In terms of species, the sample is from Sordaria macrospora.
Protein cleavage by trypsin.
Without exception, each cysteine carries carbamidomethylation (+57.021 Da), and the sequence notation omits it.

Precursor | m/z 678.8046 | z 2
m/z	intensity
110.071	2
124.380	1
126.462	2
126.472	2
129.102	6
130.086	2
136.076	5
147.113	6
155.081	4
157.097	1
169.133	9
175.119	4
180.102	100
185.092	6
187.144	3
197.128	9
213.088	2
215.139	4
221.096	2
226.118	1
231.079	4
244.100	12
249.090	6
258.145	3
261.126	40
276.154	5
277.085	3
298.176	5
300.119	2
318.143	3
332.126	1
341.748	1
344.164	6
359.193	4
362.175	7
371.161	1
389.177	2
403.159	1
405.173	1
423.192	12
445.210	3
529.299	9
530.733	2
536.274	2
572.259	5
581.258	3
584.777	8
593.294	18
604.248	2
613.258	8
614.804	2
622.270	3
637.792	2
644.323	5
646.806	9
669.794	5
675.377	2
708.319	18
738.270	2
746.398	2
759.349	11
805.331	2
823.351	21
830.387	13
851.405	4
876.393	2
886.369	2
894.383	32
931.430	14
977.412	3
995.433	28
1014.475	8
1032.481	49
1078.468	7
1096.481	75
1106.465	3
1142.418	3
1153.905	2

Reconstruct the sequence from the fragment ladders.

Neutral precursor mass: 1355.595 Da, from m/z 678.8046 at charge 2+.

y-ion series, C-terminus onward, starting at 19.018 (water plus a proton):
y1 147.113: +128.095 = K
y2 276.154: +129.041 = E
y3 423.192: +147.038 = M(+15.99)
y4 536.274: +113.082 = L/I
y5 593.294: +57.020 = G
y6 708.319: +115.025 = D
y7 823.351: +115.032 = D
y8 894.383: +71.032 = A
y9 995.433: +101.050 = T
y10 1096.481: +101.048 = T
What is left from the last y ion to MH+: 260.12 = perhaps L/I + M(+15.99), or P + Y (order unknown)

b series (read from the N-terminus; start 1.007, a proton):
b2 261.126: +260.119 = perhaps L/I + M(+15.99), or P + Y (order unknown)
b3 362.175: +101.049 = T

What the steps support is {260.119}TTADDGLM(ox)EK; they leave the rest open. Mass does not tell L from I, so L stands for either.

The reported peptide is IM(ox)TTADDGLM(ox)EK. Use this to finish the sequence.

IM(ox) accounts for the 260.119 gap (calc. 260.119).
Its calculated mass is 1355.595 Da, and the precursor gives 1355.595.

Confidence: 99%
Peak annotations:
* 147.113 = y(1) +K
* 276.154 = y(2) +E
* 423.192 = y(3) +M(ox)
* 536.274 = y(4) +L
* 593.294 = y(5) +G
* 708.319 = y(6) +D
* 823.351 = y(7) +D
* 894.383 = y(8) +A
* 995.433 = y(9) +T
* 1096.481 = y(10) +T
* 622.270 = y(11)²⁺ +M(ox)
* 261.126 = b(2) +IM(ox)
* 362.175 = b(3) +T
* 129.102 = y(1)-H2O
* 130.086 = y(1)-NH3
* 258.145 = y(2)-H2O
* 359.193 = y(3)-CH4SO
* 405.173 = y(3)-H2O
* 529.299 = y(5)-CH4SO
* 644.323 = y(6)-CH4SO
* 759.349 = y(7)-CH4SO
* 805.331 = y(7)-H2O
* 830.387 = y(8)-CH4SO
* 931.430 = y(9)-CH4SO
* 977.412 = y(9)-H2O
* 1032.481 = y(10)-CH4SO
* 1078.468 = y(10)-H2O
* 613.258 = y(11)-H2O²⁺
* 197.128 = b(2)-CH4SO
* 298.176 = b(3)-CH4SO
* 344.164 = b(3)-H2O
* 445.210 = b(4)-H2O
* 646.806 = precursor-CH4SO²⁺
* 669.794 = precursor-H2O²⁺
* 221.096 = int. M(ox)T-CO
* 231.079 = int. M(ox)T-H2O
* 249.090 = int. M(ox)T
* 277.085 = int. M(ox)E